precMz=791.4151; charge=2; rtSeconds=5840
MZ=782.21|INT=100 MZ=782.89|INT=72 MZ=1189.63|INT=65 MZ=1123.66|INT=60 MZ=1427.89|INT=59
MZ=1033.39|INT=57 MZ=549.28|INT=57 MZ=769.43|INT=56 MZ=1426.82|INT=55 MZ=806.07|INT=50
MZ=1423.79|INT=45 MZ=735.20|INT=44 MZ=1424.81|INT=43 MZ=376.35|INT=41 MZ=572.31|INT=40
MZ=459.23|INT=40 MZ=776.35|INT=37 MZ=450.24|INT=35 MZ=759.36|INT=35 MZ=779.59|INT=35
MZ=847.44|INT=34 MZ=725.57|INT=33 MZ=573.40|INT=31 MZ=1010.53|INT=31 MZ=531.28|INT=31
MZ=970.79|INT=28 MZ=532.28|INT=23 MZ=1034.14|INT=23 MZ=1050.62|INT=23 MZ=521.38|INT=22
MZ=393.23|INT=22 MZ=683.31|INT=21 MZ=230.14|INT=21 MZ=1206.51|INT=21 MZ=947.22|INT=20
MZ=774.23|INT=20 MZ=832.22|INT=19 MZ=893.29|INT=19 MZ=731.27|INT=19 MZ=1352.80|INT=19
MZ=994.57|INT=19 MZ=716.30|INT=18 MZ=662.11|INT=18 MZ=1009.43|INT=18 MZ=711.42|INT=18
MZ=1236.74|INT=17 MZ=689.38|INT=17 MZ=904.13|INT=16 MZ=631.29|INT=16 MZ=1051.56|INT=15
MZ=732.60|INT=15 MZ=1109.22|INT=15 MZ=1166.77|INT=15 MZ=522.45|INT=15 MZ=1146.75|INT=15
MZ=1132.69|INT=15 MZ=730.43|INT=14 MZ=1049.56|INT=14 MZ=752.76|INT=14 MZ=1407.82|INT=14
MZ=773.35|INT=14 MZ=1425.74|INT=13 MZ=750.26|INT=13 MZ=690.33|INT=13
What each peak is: 459.23 (y(4)+), 689.38 (y(6)+), 776.35 (y(7)+), 847.44 (y(8)+), 1033.39 (y(9)+), 1132.69 (y(10)+), 1189.63 (y(11)+), 393.23 (b(1)+), 450.24 (b(2)+), 549.28 (b(3)+), 735.20 (b(4)+), 893.29 (b(6)+), 994.57 (b(7)+), 1123.66 (b(8)+), 1236.74 (b(9)+), 1407.82 (b(11)+), 531.28 (b(3)-H2O+), 521.38 (a(3)+), 782.21 (precursor-H2O++)
Suggested sequence: [TMT6plex]-YGVWASTELGNR
Match probability: 0.99
Mods: a TMT 6/10/11-plex tag on the N-terminus
Molecular formula: C68[13C]4H109N18[15N]O21
Explained intensity: 38%
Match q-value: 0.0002

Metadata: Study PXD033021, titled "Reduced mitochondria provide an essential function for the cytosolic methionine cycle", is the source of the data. Derived from Paratrimastix pyriformis. Recorded for this sample: material: cells; tmt channels: differential centrifugation subcellular fractions (LOPIT). Digestion enzyme: trypsin. The mass spectrometer used was Orbitrap Fusion, with CID as the fragmentation method. Low-resolution MS/MS; allow 0.5 m/z on fragment masses.